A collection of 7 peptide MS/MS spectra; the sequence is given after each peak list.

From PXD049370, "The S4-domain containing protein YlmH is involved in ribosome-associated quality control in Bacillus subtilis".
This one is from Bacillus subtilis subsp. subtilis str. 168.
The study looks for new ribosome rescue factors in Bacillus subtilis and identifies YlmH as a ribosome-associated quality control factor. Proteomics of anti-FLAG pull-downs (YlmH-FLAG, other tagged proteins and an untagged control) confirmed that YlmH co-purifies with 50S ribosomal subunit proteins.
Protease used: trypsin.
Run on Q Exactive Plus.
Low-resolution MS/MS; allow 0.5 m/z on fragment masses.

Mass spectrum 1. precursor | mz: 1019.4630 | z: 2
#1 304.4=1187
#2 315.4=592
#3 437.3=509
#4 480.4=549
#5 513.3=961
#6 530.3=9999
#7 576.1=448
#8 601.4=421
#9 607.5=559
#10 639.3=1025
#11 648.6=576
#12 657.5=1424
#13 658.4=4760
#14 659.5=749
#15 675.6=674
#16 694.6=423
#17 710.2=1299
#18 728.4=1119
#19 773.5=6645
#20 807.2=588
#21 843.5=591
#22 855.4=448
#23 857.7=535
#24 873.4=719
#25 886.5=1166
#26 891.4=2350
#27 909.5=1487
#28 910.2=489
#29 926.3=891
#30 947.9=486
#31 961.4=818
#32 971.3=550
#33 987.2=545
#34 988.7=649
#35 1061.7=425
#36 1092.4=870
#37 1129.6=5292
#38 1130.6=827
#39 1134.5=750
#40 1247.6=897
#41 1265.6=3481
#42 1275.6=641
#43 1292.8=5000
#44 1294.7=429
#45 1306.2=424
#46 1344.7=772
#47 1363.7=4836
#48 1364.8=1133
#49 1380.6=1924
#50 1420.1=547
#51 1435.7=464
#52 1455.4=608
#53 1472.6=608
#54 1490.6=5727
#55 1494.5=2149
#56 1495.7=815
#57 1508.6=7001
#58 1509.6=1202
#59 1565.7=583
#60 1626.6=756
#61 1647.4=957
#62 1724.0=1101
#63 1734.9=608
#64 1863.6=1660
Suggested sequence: [+42.0106]-SGKGTAMAYDQIDGAPEER
Assignment confidence: 90%
Competing matches: none
Marked peaks: 304.4 is y2 | 315.4 is b3 | 513.3 is y4-NH3 | 530.3 is y4 | 601.4 is y5 | 657.5 is b7-H2O | 658.4 is y6 | 659.5 is y6+i | 728.4 is b8-H2O | 773.5 is y7 | 886.5 is y8 | 891.4 is b9-H2O | 909.5 is b9 | 926.3 is y17^2 | 1129.6 is y10 | 1130.6 is y10+i | 1134.5 is b11-H2O | 1247.6 is b12-H2O | 1265.6 is b12 | 1275.6 is y11-NH3 | 1292.8 is y11 | 1363.7 is y12 | 1364.8 is y12+i | 1380.6 is b13 | 1490.6 is b15-H2O | 1494.5 is y13 | 1495.7 is y13+i | 1508.6 is b15 | 1509.6 is b15+i | 1565.7 is y14 | 1724.0 is y16 | 1734.9 is b17 | 1863.6 is b18

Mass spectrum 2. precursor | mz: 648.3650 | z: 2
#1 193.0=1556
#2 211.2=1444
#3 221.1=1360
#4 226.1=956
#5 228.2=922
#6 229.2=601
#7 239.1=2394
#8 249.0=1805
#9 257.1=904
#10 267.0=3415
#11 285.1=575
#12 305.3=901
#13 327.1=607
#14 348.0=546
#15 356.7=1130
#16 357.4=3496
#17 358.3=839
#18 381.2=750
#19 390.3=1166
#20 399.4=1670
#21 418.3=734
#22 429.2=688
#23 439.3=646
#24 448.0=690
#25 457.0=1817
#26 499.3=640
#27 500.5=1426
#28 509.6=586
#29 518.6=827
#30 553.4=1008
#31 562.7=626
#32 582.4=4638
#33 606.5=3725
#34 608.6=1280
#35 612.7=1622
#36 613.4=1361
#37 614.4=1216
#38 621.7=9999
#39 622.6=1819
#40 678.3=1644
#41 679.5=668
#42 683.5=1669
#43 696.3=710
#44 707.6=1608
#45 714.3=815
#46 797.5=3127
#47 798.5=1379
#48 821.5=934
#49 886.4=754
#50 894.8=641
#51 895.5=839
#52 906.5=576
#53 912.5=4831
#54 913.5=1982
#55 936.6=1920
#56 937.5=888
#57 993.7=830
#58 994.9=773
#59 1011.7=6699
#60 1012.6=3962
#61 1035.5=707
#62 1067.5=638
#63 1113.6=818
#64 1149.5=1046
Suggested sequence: [+42.0106]-ELVDNTPKPLK
Assignment confidence: 85%
Competing matches: another sequence or form, 15%
Marked peaks: 257.1 is a2 | 267.0 is b2-H2O | 285.1 is b2 | 357.4 is y3 | 358.3 is y3+i | 399.4 is y7^2 | 457.0 is y8^2 | 499.3 is b4 | 582.4 is y5 | 613.4 is b5 | 683.5 is y6 | 696.3 is b6-H2O | 714.3 is b6 | 797.5 is y7 | 798.5 is y7+i | 895.5 is y8-NH3 | 912.5 is y8 | 913.5 is y8+i | 993.7 is y9-H2O | 1011.7 is y9 | 1012.6 is y9+i | 1149.5 is b10

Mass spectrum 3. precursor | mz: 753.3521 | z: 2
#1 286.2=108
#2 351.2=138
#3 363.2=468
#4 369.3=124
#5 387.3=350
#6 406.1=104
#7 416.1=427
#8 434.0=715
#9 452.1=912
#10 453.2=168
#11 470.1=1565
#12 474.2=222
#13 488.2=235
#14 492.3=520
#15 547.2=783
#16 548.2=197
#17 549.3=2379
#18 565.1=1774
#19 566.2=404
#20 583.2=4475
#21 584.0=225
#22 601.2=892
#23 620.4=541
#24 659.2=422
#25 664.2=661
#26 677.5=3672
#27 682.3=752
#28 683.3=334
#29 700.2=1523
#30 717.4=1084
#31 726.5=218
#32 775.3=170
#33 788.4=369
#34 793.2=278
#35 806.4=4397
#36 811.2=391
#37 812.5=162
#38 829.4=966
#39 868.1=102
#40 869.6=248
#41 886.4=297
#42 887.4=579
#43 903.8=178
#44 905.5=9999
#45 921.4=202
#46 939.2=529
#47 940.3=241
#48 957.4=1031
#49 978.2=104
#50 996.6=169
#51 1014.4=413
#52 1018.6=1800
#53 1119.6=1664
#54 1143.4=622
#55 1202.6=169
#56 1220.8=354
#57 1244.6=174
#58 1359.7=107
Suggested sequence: [+42.0106]-ENTTIVEGAGETDK
Assignment confidence: 85%
Competing matches: another sequence or form, 15%
Marked peaks: 286.2 is b2 | 363.2 is y3 | 387.3 is b3 | 470.1 is b4-H2O | 474.2 is y4-H2O | 488.2 is b4 | 492.3 is y4 | 549.3 is y5 | 583.2 is b5-H2O | 584.0 is b5-H2O+i | 601.2 is b5 | 620.4 is y6 | 677.5 is y7 | 682.3 is b6-H2O | 700.2 is b6 | 788.4 is y8-H2O | 806.4 is y8 | 829.4 is b7 | 869.6 is b8-NH3 | 886.4 is b8 | 887.4 is y9-H2O | 905.5 is y9 | 957.4 is b9 | 1014.4 is b10 | 1018.6 is y10 | 1119.6 is y11 | 1202.6 is y12-H2O | 1220.8 is y12 | 1244.6 is b12 | 1359.7 is b13

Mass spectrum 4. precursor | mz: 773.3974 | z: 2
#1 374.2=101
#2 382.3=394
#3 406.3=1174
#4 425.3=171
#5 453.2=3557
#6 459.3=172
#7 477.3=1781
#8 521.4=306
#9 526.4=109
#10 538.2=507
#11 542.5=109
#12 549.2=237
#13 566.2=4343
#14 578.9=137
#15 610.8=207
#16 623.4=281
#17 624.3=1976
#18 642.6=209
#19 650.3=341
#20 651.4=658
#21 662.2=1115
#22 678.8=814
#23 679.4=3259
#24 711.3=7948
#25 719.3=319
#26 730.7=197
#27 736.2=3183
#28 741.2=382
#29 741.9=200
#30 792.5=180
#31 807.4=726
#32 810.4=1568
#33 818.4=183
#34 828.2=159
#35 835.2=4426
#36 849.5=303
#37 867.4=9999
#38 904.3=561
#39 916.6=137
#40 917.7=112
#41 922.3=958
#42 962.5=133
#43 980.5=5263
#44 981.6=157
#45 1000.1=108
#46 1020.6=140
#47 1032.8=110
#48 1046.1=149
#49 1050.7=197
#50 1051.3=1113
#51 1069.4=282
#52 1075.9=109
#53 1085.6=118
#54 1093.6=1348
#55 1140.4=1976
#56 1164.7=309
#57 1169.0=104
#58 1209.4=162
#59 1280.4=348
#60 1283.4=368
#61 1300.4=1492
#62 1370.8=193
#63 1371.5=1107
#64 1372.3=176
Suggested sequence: [+26.0157]-LGANAILGVSM[+15.9949]AC[+57.0215]AR
Assignment confidence: 90%
Competing matches: none
Marked peaks: 382.3 is b4 | 406.3 is y3 | 453.2 is b5 | 477.3 is y4 | 549.2 is b6-NH3 | 566.2 is b6 | 624.3 is y5 | 651.4 is a7 | 662.2 is b7-NH3 | 679.4 is b7 | 711.3 is y6 | 719.3 is b8-NH3 | 736.2 is b8 | 810.4 is y7 | 835.2 is b9 | 849.5 is y8-H2O | 867.4 is y8 | 922.3 is b10 | 980.5 is y9 | 981.6 is y9+i | 1069.4 is b11 | 1093.6 is y10 | 1140.4 is b12 | 1164.7 is y11 | 1300.4 is b13 | 1371.5 is b14

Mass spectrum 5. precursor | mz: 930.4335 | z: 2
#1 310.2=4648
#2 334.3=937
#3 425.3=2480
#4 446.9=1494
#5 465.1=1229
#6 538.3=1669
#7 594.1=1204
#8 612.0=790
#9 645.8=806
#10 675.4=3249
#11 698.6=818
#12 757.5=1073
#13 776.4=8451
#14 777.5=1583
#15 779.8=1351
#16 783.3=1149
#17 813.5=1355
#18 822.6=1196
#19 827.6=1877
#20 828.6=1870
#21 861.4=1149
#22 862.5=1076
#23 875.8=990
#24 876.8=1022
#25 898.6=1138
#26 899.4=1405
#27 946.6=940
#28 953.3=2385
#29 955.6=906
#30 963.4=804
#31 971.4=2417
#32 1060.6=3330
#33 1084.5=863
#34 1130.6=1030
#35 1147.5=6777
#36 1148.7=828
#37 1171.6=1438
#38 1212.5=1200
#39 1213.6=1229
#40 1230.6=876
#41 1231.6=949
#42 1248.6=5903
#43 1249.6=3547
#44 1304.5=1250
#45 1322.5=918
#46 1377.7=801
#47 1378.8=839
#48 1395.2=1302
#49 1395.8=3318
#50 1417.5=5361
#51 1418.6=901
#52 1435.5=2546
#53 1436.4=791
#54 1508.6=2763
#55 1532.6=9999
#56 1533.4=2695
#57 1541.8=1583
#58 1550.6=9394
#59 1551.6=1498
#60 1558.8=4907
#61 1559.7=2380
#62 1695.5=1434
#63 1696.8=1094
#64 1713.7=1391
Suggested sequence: [+42.0106]-VC[+57.0215]YFTSNGITHIDYK
Assignment confidence: 90%
Competing matches: none
Marked peaks: 310.2 is y2 | 425.3 is y3 | 538.3 is y4 | 675.4 is y5 | 698.6 is y12^2 | 776.4 is y6 | 777.5 is y6+i | 779.8 is y13^2 | 946.6 is y8 | 971.4 is b8 | 1060.6 is y9 | 1084.5 is b9 | 1147.5 is y10 | 1148.7 is y10+i | 1230.6 is y11-H2O | 1231.6 is y11-NH3 | 1248.6 is y11 | 1249.6 is y11+i | 1304.5 is b11-H2O | 1322.5 is b11 | 1377.7 is y12-H2O | 1395.8 is y12 | 1435.5 is b12 | 1436.4 is b12+i | 1532.6 is b13-H2O | 1533.4 is b13-H2O+i | 1550.6 is b13 | 1551.6 is b13+i | 1558.8 is y13 | 1559.7 is y13+i | 1713.7 is b14

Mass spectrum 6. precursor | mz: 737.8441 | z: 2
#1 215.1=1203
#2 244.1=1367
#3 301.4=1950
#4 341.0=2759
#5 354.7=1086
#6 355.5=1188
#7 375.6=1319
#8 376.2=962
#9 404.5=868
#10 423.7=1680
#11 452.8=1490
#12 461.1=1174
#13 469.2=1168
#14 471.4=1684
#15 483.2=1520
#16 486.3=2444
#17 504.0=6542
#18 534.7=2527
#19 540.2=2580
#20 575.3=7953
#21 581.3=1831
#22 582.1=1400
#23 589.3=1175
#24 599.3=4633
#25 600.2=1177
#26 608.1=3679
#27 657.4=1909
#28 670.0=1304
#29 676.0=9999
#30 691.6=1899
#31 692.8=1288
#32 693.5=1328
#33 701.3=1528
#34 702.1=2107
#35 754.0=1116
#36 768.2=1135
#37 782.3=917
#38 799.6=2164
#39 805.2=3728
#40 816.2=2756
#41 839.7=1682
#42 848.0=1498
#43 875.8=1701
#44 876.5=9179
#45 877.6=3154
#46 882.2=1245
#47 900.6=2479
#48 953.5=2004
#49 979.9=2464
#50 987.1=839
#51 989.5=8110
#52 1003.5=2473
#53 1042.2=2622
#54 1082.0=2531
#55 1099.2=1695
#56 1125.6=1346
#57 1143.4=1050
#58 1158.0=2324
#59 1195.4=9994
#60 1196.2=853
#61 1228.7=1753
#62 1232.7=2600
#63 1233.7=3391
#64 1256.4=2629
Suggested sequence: IEDQLAETAQYHG
Assignment confidence: 99%
Competing matches: none
Marked peaks: 215.1 is a2 | 376.2 is y3 | 469.2 is b4-NH3 | 486.3 is b4 | 504.0 is y4 | 575.3 is y5 | 581.3 is b5-H2O | 599.3 is b5 | 600.2 is b5+i | 676.0 is y6 | 799.6 is b7 | 805.2 is y7 | 876.5 is y8 | 877.6 is y8+i | 900.6 is b8 | 953.5 is b9-H2O | 989.5 is y9 | 1232.7 is y11

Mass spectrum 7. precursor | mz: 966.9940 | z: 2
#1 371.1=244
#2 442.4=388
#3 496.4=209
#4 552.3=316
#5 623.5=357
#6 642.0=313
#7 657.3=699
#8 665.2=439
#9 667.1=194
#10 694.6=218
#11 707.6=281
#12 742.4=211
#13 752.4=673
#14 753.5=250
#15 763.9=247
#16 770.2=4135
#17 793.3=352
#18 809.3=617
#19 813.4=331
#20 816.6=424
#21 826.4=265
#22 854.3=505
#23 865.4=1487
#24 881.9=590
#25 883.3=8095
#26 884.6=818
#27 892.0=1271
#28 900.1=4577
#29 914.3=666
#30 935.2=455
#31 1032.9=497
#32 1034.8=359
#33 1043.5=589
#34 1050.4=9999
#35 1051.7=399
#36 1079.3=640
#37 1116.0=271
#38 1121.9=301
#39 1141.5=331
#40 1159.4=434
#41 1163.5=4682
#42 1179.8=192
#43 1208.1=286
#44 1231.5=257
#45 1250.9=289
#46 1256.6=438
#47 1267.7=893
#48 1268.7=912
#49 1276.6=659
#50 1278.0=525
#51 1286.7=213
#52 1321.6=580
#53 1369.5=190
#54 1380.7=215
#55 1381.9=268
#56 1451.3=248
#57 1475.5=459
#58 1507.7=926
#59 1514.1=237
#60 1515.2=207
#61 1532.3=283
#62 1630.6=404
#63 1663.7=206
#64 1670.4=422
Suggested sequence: TADQAGLIIPVEISVYED
Assignment confidence: 90%
Competing matches: none
Marked peaks: 657.3 is b7 | 742.4 is a8 | 752.4 is b8-H2O | 753.5 is b8-H2O+i | 770.2 is b8 | 854.3 is y7 | 865.4 is b9-H2O | 883.3 is b9 | 1050.4 is y9 | 1163.5 is y10 | 1276.6 is y11 | 1321.6 is b13 | 1380.7 is a14 | 1507.7 is b15